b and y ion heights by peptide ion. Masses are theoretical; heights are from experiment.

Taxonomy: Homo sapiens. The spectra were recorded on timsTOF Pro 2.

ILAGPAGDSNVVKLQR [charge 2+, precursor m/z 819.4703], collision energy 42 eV
227.175=49 (b2)
303.178=46 (y2)
355.234=60 (b4)
416.262=84 (y3)
523.324=79 (b6)
544.357=79 (y4)
580.345=60 (b7)
643.425=80 (y5)
742.493=53 (y6)
856.536=100 (y7)
943.568=27 (y8)
995.516=37 (b11)
1058.595=15 (y9)
1094.584=32 (b12)
1115.617=12 (y10)
1186.654=67 (y11)
1283.707=46 (y12)
1335.763=12 (b14)
1340.728=42 (y13)
1411.765=44 (y14)
1524.849=75 (y15)

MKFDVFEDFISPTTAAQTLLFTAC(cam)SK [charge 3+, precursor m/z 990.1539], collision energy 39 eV
394.175=38 (y3)
407.211=83 (b3)
465.213=71 (y4)
566.260=21 (y5)
621.307=75 (b5)
706.366=44 (y13++)
713.329=54 (y6)
728.844=96 (b12++)
768.375=50 (b6)
805.416=46 (y15++)
826.413=48 (y7)
865.411=100 (b15++)
905.474=94 (y17++)
939.497=23 (y8)
1012.444=85 (b8)
1015.482=21 (b18++)
1040.545=21 (y9)
1128.567=46 (b20++)
1168.603=79 (y10)
1239.640=60 (y11)
1288.143=27 (b23++)
1411.725=44 (y13)
1512.773=52 (y14)

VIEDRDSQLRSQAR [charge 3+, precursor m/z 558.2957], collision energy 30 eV
213.160=13 (b2)
457.229=25 (b4)
461.247=69 (y4)
473.265=100 (y8++)
528.770=60 (b9++)
530.778=63 (y9++)
606.820=57 (b10++)
613.330=44 (b5)
728.357=43 (b6)
815.389=26 (b7)
945.522=35 (y8)

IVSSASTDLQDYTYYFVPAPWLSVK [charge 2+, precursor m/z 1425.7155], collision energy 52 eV
333.213=22 (y3)
446.297=27 (y4)
458.261=53 (b5)
646.341=24 (b7)
729.429=22 (y6)
761.368=35 (b8)
874.452=46 (b9)
897.519=100 (y8)
996.588=43 (y9)
1002.510=23 (b10)
1117.537=11 (b11)
1143.656=48 (y10)
1280.600=12 (b12)
1306.719=41 (y11)
1381.648=22 (b13)
1544.712=26 (b14)
1570.830=52 (y13)

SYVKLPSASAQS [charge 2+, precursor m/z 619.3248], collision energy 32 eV
234.108=49 (y2)
251.103=55 (b2)
305.146=94 (y3)
350.171=81 (b3)
591.350=100 (b5)
647.299=36 (y7)
760.384=36 (y8)
775.435=34 (b7)
846.472=15 (b8)
888.479=51 (y9)
933.504=61 (b9)
987.547=70 (y10)
1004.541=16 (b10)

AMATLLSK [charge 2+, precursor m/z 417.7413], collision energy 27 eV
234.145=64 (y2)
347.229=97 (y3)
460.313=100 (y4)
561.361=100 (y5)
632.398=81 (y6)
763.438=69 (y7)

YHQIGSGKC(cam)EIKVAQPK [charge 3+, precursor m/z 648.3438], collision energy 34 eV
244.166=24 (y2)
301.130=38 (b2)
335.716=54 (y6++)
372.224=16 (y3)
429.188=39 (b3)
443.261=14 (y4)
516.240=68 (b9++)
536.795=100 (y9++)
542.272=6 (b4)
542.330=21 (y5)
599.294=25 (b5)
629.353=25 (y11++)
670.425=13 (y6)
672.869=28 (y12++)
686.326=12 (b6)
701.380=7 (y13++)
757.922=34 (y14++)
783.509=30 (y7)
821.951=14 (y15++)
1072.582=31 (y9)
1273.599=15 (b11)

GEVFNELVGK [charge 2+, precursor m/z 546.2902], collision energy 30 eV
187.071=84 (b2)
204.134=57 (y2)
286.140=55 (b3)
303.203=97 (y3)
416.287=50 (y4)
433.208=52 (b4)
545.329=74 (y5)
659.372=100 (y6)
676.294=9 (b6)
806.441=99 (y7)
905.509=58 (y8)

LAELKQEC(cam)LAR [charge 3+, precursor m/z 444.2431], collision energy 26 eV
246.156=13 (y2)
314.171=62 (b3)
359.240=14 (y3)
388.690=31 (y6++)
452.737=49 (y7++)
509.279=33 (y8++)
519.271=83 (y4)
573.800=97 (y9++)
609.319=43 (y10++)
648.313=100 (y5)
776.372=60 (y6)
904.467=30 (y7)
1017.551=30 (y8)
1146.594=11 (y9)

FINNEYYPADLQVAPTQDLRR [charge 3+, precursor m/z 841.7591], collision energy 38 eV
261.160=51 (b2)
344.198=69 (y5++)
375.203=45 (b3)
443.249=82 (y7++)
444.304=24 (y3)
478.767=25 (y8++)
489.246=58 (b4)
528.301=47 (y9++)
618.288=75 (b5)
648.873=63 (y11++)
706.386=46 (y12++)
781.352=11 (b6)
788.437=42 (y6)
790.431=92 (y14++)
871.963=77 (y15++)
944.415=28 (b7)
953.495=57 (y16++)
1018.016=22 (y17++)
1075.037=100 (y18++)
1132.059=59 (y19++)
1296.738=10 (y11)

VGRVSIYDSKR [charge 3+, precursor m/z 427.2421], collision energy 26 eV
303.214=69 (y2)
313.198=14 (b3)
334.672=68 (y5++)
390.246=100 (y3)
391.214=17 (y6++)
412.267=28 (b4)
499.299=82 (b5)
505.273=93 (y4)
590.825=41 (y10++)
612.383=28 (b6)
668.336=14 (y5)
775.446=25 (b7)
868.452=41 (y7)
890.473=12 (b8)
967.521=23 (y8)